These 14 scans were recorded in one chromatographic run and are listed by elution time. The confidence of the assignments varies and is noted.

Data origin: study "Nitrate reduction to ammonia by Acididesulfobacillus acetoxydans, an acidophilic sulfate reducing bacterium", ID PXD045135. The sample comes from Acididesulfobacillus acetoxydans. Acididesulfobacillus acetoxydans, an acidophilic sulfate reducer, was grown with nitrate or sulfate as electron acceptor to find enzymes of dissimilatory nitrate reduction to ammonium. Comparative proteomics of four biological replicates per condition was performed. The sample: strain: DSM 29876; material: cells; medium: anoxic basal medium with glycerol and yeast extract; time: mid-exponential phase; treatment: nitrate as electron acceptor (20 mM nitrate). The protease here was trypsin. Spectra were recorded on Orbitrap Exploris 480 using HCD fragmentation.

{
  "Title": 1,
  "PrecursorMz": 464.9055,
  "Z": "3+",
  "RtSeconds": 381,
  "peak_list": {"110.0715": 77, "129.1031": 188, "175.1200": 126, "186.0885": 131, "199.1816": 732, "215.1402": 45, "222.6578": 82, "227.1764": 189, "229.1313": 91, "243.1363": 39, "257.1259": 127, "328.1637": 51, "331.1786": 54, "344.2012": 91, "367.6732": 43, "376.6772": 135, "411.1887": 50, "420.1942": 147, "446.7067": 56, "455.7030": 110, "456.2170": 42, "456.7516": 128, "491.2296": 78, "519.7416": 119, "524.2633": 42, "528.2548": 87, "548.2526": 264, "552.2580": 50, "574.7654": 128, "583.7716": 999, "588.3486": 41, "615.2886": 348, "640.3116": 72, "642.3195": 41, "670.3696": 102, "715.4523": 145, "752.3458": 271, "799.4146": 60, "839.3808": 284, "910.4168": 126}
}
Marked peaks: 175.12 (y1 +R), 528.25 (y4 +EH[+15.9949]A), 615.29 (y5 +S), 752.35 (y6 +H), 376.68 (y6(2+)), 839.38 (y7 +S), 420.19 (y7(2+)), 910.42 (y8 +A), 491.23 (y9(2+) +A), 519.74 (y10(2+) +G), 548.25 (y11(2+) +G), 583.77 (y12(2+) +A), 640.31 (y13(2+) +I), 227.18 (b2 +LI), 229.13 (y2-17), 367.67 (y6-18(2+)), 411.19 (y7-18(2+)), 446.71 (y8-18(2+)), 574.77 (y12-18(2+)), 199.18 (a2), 186.09 (AGG internal), 257.13 (AGGA internal), 110.07 (imm H)
Peptide: LIAGGAASHSEH[+15.9949]AR (0.70) or none of these (0.30)

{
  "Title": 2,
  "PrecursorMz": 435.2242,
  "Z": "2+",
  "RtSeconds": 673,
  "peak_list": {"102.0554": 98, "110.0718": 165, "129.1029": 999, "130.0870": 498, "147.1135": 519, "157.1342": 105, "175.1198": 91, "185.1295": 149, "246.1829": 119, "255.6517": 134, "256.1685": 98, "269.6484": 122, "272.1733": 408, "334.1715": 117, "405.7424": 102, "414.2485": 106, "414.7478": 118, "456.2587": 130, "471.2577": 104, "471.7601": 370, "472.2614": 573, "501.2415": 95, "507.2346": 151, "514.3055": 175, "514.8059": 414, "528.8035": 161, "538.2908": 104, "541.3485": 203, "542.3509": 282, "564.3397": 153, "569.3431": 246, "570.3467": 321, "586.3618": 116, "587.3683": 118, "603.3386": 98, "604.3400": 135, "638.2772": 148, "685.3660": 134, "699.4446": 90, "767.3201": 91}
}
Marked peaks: nothing assigned
Peptide: unidentified

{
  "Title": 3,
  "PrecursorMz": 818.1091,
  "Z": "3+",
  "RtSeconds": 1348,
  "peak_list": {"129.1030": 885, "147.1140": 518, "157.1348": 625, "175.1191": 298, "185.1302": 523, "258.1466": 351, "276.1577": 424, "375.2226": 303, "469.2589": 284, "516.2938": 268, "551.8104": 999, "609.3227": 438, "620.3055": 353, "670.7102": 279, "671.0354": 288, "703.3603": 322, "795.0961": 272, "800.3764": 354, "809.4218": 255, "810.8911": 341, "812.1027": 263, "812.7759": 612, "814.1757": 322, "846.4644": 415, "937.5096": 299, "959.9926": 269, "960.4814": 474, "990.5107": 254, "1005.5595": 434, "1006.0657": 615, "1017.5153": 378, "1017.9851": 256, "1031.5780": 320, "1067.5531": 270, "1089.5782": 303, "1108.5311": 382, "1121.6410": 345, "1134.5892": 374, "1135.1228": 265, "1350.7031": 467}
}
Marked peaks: 147.11 (y1 +K), 276.16 (y2 +E), 375.22 (y3 +V), 846.46 (y8), 1031.58 (y10 +GK), 516.29 (y10(2+)), 551.81 (y11(2+) +A), 609.32 (y12(2+) +N[+0.9840]), 1005.56 (y19(2+)), 1134.59 (y21(2+) +EE), 185.13 (b2 +AL), 937.51 (b8), 469.26 (b8(2+)), 1121.64 (b10 +IA), 1350.70 (b12 +NN[+0.9840]), 129.10 (y1-18), 258.15 (y2-18), 157.13 (a2), 812.10 (precursor-18(3+)), 1006.07 (y19(2+)+i)
Peptide: ALEEPLRQIANN[+0.9840]AGKEGSVVVEK (0.90) or ALEEPLRQIAN[+0.9840]NAGKEGSVVVEK (0.10)
The site of the modification is ambiguous.
Monoisotopic mass: 2451.2969 Da | Error: +3.5 ppm | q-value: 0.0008

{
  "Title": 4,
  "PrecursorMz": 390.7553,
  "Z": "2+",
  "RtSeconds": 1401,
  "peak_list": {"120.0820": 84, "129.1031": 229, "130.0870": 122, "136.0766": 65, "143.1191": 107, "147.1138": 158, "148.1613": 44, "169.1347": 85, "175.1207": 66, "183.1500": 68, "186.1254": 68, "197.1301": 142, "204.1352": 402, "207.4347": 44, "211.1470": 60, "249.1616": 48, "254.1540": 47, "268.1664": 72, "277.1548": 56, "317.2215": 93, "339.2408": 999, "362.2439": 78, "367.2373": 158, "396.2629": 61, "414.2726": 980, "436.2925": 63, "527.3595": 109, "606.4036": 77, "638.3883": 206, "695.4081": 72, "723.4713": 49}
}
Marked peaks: 147.11 (y1 +K), 204.14 (y2 +G), 317.22 (y3 +L), 414.27 (y4 +P), 527.36 (y5 +L), 723.47 (y7 +LT[-18.0106]), 362.24 (y7(2+)), 254.15 (b3 +GLT[-18.0106]), 367.24 (b4 +L), 129.10 (y1-18), 130.09 (y1-17), 186.13 (y2-18), 396.26 (y4-18), 143.12 (a2), 339.24 (a4), 169.13 (LT[-18.0106]-28 internal), 183.15 (LP-28 internal), 197.13 (LT[-18.0106] internal), 211.15 (LP internal), 268.17 (PLG internal)
Peptide: GLT[-18.0106]LPLGK (0.85) or none of these (0.15)
Monoisotopic mass: 779.4905 Da | Error: +7.1 ppm | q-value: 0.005

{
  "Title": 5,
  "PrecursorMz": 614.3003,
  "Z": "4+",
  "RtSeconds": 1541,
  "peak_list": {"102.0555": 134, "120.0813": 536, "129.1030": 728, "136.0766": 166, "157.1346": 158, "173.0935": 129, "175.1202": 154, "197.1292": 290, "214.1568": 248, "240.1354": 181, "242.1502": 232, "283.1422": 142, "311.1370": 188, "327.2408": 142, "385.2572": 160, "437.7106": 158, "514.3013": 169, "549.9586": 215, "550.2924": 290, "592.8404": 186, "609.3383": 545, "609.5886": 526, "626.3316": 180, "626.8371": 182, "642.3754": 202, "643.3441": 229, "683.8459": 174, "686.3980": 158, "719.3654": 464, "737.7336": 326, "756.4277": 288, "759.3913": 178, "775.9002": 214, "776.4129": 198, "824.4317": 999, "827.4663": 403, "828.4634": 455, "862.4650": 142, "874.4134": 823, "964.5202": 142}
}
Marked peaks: 175.12 (y1 +R), 626.33 (y10(2+)), 683.85 (y11(2+) +D), 719.37 (y12(2+) +A), 775.90 (y13(2+) +L), 824.43 (y14(2+) +P), 549.96 (y14(3+)), 311.14 (b4-18), 102.06 (a1), 173.09 (a2), 120.08 (imm F), 136.08 (imm Y), 550.29 (y14(3+)+i), 626.84 (y10(2+)+i)
Peptide: EAGAFNDTPLADLDSKDYAQRR as its M+1 isotope (0.70) or EAGAFN[+0.9840]DTPLADLDSKDYAQRR (0.20)
Deamidation and a 13C precursor both add about 1 Da.

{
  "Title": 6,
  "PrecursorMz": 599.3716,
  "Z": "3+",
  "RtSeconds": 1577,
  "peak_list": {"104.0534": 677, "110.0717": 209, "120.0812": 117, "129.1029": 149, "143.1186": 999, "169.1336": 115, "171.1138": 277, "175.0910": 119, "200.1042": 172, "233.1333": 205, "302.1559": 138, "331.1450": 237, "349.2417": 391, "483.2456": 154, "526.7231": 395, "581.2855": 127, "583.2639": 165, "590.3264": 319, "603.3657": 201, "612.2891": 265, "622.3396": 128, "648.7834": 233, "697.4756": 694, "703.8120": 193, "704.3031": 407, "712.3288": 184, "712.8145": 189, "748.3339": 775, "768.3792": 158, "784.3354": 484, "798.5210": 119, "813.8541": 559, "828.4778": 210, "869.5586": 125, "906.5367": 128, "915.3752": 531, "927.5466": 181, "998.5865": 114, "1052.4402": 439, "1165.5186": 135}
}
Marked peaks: 697.48 (y6), 349.24 (y6(2+)), 798.52 (y7 +T), 869.56 (y8 +A), 603.37 (b6), 828.48 (b9 +PAG), 927.55 (b10 +V), 998.59 (b11 +A), 129.10 (y1-18), 110.07 (imm H)
Peptide: AIAPHIPAGVATPAILRK (0.90)
Monoisotopic mass: 1795.0832 Da | Error: +5.4 ppm | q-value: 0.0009

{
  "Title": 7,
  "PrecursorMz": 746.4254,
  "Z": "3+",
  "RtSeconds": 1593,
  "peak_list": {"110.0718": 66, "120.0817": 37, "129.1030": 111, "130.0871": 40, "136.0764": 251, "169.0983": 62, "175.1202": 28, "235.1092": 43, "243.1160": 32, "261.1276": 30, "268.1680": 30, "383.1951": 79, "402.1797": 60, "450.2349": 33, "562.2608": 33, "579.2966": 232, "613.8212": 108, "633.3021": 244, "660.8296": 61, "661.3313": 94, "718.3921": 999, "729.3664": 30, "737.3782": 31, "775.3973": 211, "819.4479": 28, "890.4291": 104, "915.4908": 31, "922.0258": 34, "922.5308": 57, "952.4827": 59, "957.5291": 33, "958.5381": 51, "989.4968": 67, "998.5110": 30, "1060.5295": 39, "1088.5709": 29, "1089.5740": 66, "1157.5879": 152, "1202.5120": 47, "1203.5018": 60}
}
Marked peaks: 922.03 (y17(2+)), 819.45 (b15(2+)), 129.10 (y1-18), 130.09 (y1-17), 110.07 (imm H), 922.53 (y17(2+)+i)
Peptide: KHQPVARPHSLLTGDPLELK as its M+1 isotope (0.60) or none of these (0.40)

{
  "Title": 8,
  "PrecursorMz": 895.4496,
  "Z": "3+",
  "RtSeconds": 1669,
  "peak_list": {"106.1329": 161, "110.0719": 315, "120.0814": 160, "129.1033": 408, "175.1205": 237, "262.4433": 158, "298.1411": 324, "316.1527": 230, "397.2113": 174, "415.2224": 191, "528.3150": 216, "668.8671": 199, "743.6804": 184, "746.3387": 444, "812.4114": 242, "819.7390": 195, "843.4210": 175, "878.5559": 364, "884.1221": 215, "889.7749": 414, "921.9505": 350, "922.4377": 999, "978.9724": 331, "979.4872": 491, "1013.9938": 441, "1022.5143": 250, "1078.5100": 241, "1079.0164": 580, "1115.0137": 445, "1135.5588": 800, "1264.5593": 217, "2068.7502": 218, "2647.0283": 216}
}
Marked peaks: 175.12 (y1 +R), 746.34 (y6), 921.95 (y17(2+)), 316.15 (b3 +LDS), 415.22 (b4 +V), 298.14 (b3-18), 397.21 (b4-18), 110.07 (imm H)
Peptide: LDSVIEALGYGPDKAGIHTPEESER as its M+1 isotope (0.90)
Monoisotopic mass: 2682.3137 Da | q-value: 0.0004

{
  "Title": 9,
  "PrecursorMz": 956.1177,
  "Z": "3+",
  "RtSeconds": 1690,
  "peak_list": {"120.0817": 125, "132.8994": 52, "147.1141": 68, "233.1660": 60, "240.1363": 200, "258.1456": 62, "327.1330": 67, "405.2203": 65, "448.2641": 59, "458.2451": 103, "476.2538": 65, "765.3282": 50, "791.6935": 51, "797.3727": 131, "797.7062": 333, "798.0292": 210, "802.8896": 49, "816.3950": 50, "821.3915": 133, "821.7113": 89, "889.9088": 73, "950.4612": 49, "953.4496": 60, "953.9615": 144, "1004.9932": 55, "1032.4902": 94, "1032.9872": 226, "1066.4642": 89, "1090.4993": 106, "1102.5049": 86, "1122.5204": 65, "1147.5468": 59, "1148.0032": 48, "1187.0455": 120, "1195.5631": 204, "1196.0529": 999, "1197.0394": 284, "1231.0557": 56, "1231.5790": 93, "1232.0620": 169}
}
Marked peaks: 147.11 (y1 +K), 953.45 (y18(2+)), 1032.49 (y20(2+) +GT), 1195.56 (y23(2+) +PND), 1231.06 (y24(2+) +A), 258.15 (b3 +GSL), 405.22 (b4 +F), 476.25 (b5 +A), 1066.46 (b22(2+)), 1187.05 (y23-17(2+)), 240.14 (b3-18), 458.25 (b5-18), 327.13 (PND internal), 120.08 (imm F), 1032.99 (y20(2+)+i)
Peptide: GSLFAPNDGTGASSPADDEEGRTMLEIK as its M+1 isotope (0.75) or GSLFAPN[+0.9840]DGTGASSPADDEEGRTMLEIK (0.10)
Deamidation and a 13C precursor both add about 1 Da.

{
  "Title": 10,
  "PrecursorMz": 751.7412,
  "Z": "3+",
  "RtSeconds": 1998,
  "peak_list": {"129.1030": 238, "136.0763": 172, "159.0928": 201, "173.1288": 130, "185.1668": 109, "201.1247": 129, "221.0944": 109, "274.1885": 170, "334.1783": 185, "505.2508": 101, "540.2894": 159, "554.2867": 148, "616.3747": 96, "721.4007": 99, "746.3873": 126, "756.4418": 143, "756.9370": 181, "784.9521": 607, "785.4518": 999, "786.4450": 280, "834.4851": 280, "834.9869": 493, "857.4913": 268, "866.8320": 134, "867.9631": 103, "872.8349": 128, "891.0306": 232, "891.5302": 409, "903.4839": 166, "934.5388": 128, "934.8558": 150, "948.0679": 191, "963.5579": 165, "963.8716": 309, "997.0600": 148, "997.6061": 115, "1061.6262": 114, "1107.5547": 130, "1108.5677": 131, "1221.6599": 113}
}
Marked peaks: 274.19 (y2 +VR), 857.49 (y8), 867.96 (y16(2+)), 903.48 (y17(2+) +A), 221.09 (b2 +YG), 334.18 (b3 +L), 136.08 (imm Y)
Peptide: YGLIAYASSLDQIGPVSKDVR as its M+1 isotope (0.90)
Monoisotopic mass: 2251.1848 Da | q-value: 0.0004

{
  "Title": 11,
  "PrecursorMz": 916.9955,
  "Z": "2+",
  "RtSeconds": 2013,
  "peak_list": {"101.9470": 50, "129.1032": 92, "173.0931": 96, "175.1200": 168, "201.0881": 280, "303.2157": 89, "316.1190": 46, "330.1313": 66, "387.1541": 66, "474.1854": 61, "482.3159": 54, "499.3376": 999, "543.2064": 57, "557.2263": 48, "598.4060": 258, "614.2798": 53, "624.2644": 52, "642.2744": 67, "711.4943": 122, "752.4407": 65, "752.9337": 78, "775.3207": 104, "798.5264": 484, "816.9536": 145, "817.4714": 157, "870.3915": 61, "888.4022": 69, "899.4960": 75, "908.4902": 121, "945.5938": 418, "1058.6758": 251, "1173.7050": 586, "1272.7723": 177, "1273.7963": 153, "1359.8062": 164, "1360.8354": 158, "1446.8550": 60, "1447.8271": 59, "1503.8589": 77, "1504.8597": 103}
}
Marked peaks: 175.12 (y1 +R), 303.22 (y2 +K), 499.34 (y4 +PV), 598.41 (y5 +V), 711.49 (y6 +L), 798.53 (y7 +S), 945.59 (y8 +F), 1058.68 (y9 +L), 1173.71 (y10 +D), 1272.77 (y11 +V), 1359.81 (y12 +S), 1446.86 (y13 +S), 1503.86 (y14 +G), 752.44 (y14(2+)), 816.95 (y15(2+) +E), 201.09 (b2 +AE), 330.13 (b3 +E), 387.15 (b4 +G), 474.19 (b5 +S), 775.32 (b8 +SVD), 888.40 (b9 +L), 482.32 (y4-17), 543.21 (b6-18), 642.27 (b7-18), 870.39 (b9-18), 173.09 (a2), 908.49 (precursor-17(2+)), 1504.86 (y14+i)
Peptide: AEEGSSVDLFSLVPVKR (0.99)
Monoisotopic mass: 1831.9680 Da | Error: +4.6 ppm | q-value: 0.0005

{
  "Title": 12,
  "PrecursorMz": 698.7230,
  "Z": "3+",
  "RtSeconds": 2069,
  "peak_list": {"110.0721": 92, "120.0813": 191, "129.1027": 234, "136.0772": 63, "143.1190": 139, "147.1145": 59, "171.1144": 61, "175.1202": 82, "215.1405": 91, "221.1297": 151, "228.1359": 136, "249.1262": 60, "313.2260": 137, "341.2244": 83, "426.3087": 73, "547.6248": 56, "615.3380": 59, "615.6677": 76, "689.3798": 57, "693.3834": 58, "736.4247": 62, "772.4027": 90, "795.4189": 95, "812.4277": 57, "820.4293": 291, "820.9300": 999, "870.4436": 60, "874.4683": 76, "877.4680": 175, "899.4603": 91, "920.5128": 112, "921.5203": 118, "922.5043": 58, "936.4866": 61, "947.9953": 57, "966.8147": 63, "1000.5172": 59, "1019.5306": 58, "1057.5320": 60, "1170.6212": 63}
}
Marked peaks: 175.12 (y1 +R), 820.43 (y16(2+)), 171.11 (b2 +GI), 228.14 (b3 +G), 341.22 (b4 +I), 772.40 (y6-17), 143.12 (a2), 313.23 (a4), 820.93 (y16(2+)+i)
Peptide: GIGILPGGSGVPDLADLERTR as its M+1 isotope (0.85) or none of these (0.15)
Monoisotopic mass: 2092.1277 Da | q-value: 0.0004

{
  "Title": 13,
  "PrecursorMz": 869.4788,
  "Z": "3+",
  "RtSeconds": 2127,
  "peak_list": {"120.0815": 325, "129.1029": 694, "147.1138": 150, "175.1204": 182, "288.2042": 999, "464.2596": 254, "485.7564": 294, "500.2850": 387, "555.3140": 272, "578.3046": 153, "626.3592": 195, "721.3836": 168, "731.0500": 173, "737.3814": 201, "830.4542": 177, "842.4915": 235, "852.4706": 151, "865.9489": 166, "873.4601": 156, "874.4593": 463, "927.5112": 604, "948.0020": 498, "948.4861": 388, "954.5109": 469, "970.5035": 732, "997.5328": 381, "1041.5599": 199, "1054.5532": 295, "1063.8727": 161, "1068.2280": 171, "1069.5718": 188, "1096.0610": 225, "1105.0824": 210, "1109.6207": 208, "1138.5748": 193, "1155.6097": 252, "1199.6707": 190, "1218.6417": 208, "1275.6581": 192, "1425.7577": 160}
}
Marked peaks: 147.11 (y1 +K), 873.46 (y7), 970.50 (y8 +P), 485.76 (y8(2+)), 1069.57 (y9 +V), 1109.62 (b10), 555.31 (b10(2+)), 129.10 (y1-18)
Peptide: VVNRPVIAMEVTDIVPPW[+15.9949]NEAIK (0.35) or none of these (0.65)

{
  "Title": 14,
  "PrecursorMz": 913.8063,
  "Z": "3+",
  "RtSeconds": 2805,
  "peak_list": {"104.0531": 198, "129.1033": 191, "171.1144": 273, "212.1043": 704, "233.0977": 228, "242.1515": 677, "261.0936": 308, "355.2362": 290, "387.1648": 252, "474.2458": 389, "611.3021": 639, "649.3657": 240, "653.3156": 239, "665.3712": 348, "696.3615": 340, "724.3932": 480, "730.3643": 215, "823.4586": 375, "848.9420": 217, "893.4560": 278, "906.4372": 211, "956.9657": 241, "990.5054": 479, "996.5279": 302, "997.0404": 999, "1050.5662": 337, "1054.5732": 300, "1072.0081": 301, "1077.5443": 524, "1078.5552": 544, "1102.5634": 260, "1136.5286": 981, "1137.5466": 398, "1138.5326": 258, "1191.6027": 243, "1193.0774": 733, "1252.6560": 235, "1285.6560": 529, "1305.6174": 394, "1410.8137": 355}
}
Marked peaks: 893.46 (y7), 990.51 (y8 +P), 956.97 (y16(2+)), 1072.01 (y18(2+) +ET), 1136.53 (y19(2+) +E), 1193.08 (y20(2+) +I), 171.11 (b2 +AV), 242.15 (b3 +A), 355.24 (b4 +L), 1077.54 (b10), 1191.60 (b11 +N), 1305.62 (b12 +N), 1078.56 (b10+i)
Peptide: AVALIEETVENNPFISPYLQAQDR with a sodium ion in place of a proton (+21.982 Da) (unlocalised) (0.40) or none of these (0.60)